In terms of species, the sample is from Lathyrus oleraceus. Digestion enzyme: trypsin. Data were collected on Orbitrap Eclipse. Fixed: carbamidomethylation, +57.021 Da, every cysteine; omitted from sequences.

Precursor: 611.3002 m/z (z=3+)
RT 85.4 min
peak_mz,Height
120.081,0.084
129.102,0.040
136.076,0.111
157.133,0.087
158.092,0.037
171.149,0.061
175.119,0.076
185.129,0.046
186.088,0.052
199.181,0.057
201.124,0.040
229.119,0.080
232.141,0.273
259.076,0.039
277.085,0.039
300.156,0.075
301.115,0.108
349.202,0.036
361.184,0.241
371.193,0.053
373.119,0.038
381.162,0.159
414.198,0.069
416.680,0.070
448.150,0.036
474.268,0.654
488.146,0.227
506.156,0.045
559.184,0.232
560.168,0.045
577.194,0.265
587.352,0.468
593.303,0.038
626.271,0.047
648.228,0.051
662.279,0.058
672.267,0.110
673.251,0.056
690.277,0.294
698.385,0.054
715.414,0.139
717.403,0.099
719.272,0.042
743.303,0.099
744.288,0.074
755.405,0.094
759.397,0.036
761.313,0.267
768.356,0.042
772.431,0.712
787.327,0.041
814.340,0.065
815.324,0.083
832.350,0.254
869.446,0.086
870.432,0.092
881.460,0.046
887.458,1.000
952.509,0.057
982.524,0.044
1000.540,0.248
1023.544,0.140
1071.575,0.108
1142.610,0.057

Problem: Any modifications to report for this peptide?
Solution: Yes; oxidation on M2.

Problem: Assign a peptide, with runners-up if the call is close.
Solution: EM(ox)NDAIAALDGQILEGR
Est. probability: 99%
Competing matches: none found

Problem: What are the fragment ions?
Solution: internal-AI-CO at 157.133, y1-NH3 at 158.092, y1 at 175.119, internal-AI at 185.129, internal-GQ at 186.088, internal-LD-CO at 201.124, internal-LD at 229.119, y2 at 232.141, b2-H2O at 259.076, b2 at 277.085, internal-DAI at 300.156, internal-NDA at 301.115, y6-H2O++ at 349.202, y3 at 361.184, internal-DAIA at 371.193, b3-H2O at 373.119, internal-NDAI at 414.198, internal-M(ox)NDA at 448.150, y4 at 474.268, b4-H2O at 488.146, b4 at 506.156, b5-H2O at 559.184, b5-NH3 at 560.168, b5 at 577.194, y5 at 587.352, a6 at 662.279, b6-H2O at 672.267, b6-NH3 at 673.251, b6 at 690.277, y6-NH3 at 698.385, y6 at 715.414, b7-H2O at 743.303, b7-NH3 at 744.288, y7-NH3 at 755.405, b7 at 761.313, b8-CH4SO at 768.356, y7 at 772.431, b8-H2O at 814.340, b8-NH3 at 815.324, b8 at 832.350, y8-H2O at 869.446, y8-NH3 at 870.432, y8 at 887.458, y9-H2O at 982.524, y9 at 1000.540, y10 at 1071.575, y11 at 1142.610

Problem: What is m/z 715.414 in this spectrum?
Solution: The peak at m/z 715.414 belongs to y6, i.e. the last 6 residues (QILEGR), charge 1+.

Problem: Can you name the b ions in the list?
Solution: b2, b4, b5, b6, b7 and b8.

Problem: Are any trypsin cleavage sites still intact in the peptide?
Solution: No.

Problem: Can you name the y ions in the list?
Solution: y1, y2, y3, y4, y5, y6, y7, y8, y9, y10 and y11.